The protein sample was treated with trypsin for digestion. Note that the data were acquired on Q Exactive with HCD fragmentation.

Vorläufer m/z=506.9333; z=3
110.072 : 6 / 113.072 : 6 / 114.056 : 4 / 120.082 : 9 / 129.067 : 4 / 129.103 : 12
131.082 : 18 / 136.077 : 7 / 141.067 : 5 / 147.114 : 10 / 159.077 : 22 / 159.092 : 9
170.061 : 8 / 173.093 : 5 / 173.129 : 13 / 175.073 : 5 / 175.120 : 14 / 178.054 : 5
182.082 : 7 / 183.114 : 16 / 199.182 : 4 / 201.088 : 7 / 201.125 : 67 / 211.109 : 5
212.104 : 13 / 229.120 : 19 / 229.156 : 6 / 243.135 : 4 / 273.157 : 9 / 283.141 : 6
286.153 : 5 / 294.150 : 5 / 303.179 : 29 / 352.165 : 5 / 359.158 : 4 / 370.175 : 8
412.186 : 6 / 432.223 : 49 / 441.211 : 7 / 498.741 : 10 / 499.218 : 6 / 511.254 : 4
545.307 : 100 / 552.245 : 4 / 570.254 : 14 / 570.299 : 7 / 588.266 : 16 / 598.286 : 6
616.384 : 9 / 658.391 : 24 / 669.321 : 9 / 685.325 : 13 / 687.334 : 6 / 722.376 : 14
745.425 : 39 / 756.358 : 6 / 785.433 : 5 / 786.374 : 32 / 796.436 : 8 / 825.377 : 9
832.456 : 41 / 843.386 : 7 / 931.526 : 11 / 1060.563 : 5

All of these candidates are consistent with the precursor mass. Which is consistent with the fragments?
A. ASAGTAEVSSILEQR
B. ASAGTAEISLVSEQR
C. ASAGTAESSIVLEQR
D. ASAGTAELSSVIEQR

Candidate A: ASAGTAEVSSILEQR. The matched b and y ions number 13 for A, 7 for B, 9 for C and 9 for D.

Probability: 0.99
Fragment matches: 545.307: y4+ | 201.125: int. SI | 432.223: y3+ | 832.456: y7+ | 745.425: y6+ | 303.179: y2+ | 658.391: y5+ | 159.077: b2+ | 229.120: int. EV | 131.082: a2+ | 588.266: b7+ | 183.114: int. SI-H2O | 175.120: y1+ | 570.254: b7-H2O+ | 212.104: b3-H2O+ | 173.129: int. SI-CO | 931.526: y8+ | 273.157: y4++ | 669.321: b8-H2O+ | 370.175: b5-H2O+ | 201.088: int. AE | 441.211: b6-H2O+ | 843.386: b10-H2O+ | 687.334: b8+ | 756.358: b9-H2O+ | 173.093: int. TA | 211.109: int. EV-H2O | 1060.563: y9+ | 286.153: y2-NH3+ | 175.073: int. SS | 141.067: b2-H2O+ | 129.067: int. AG | 359.158: int. GTAE | 243.135: int. LE